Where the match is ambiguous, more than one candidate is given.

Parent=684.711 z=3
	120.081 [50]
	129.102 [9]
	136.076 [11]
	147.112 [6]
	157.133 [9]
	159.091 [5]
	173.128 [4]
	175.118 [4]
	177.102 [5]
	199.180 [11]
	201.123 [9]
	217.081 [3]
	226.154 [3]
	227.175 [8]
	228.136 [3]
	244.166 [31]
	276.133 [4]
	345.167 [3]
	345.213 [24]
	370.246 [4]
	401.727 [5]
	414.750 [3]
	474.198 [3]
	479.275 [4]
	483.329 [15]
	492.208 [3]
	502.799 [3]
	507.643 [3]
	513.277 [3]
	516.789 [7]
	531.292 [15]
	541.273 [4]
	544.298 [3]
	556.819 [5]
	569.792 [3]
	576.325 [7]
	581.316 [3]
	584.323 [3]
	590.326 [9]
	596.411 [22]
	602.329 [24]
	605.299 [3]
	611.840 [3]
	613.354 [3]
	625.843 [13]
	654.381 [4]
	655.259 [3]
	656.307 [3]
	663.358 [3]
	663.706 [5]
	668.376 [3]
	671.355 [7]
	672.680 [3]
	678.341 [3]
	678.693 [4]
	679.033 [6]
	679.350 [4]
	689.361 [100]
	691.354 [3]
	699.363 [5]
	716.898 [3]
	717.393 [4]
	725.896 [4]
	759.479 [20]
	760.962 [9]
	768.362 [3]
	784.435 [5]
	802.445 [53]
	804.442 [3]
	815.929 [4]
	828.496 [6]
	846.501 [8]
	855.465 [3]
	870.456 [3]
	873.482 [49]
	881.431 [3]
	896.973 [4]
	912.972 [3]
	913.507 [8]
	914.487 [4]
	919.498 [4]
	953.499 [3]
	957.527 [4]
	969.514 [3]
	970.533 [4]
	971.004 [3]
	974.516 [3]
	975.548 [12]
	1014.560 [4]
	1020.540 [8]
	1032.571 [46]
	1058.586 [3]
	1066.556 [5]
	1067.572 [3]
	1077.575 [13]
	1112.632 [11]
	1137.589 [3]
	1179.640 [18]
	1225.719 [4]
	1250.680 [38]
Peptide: KGALILYSEGFAISAWTPK, confident, 99%
Mods: none
Chemical formula: C98H150N22O26
Calculated monoisotopic mass: 2051.1092 Da
Matched intensity: 79%
Order not fixed by the main ion series: K1-L4
Fragment assignments: y1 +K 147.11; y2 +P 244.17; y3 +T 345.21; y4 +W 531.29; y5 +A 602.33; y6 +S 689.36; y7 +I 802.45; y7^2 401.73; y8 +A 873.48; y9 +F 1020.54; y10 +G 1077.58; b4 370.25; b5 +I 483.33; b6 +L 596.41; b7 +Y 759.48; b8 +S 846.50; b9 +E 975.55; b10 +G 1032.57; b10^2 516.79; b11 +F 1179.64; b11^2 590.33; b12 +A 1250.68; b12^2 625.84; b14^2 +IS 725.90; b18^2 953.50; y1-18 129.10; y2-18 226.15; y4-18 513.28; y5-18 584.32; y6-18 671.36; y7-18 784.44; y8-18 855.47; b3-18^2 120.08; b8-18 828.50; b8-18^2 414.75; b9-18 957.53; b9-18^2 479.28; b10-18 1014.56; b11-18^2 581.32; b14-18^2 716.90; b14-17^2 717.39; precursor-17^3 679.03; internal IS-28 173.13; internal LI-28 199.18; internal IS 201.12; internal SE 217.08; internal LI 227.18; internal GFA 276.13; imm(Y) 136.08; imm(W) 159.09

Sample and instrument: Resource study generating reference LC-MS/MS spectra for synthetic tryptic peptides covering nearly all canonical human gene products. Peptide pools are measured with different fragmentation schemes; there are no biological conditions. The sample: run type: standard. Ion dissociation was performed by HCD. Sample: chemically synthesised peptides.